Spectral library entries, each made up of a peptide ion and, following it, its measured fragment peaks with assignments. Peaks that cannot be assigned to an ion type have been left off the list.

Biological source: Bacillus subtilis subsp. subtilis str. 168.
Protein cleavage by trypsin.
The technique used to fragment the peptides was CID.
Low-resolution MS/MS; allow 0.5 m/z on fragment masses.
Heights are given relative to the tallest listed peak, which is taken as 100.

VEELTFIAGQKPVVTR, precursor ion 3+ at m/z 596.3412
m=229.03 h=5 (b(2))
m=442.92 h=4 (y(8)^2+)
m=478.27 h=6 (y(9)^2+)
m=608.64 h=10 (y(11)^2+ or b(11)^2+)
m=659.07 h=22 (y(12)^2+)
m=715.68 h=18 (y(13)^2+)
m=780.21 h=100 (y(14)^2+)
m=844.78 h=14 (y(15)^2+)
Assignment confidence: 0.99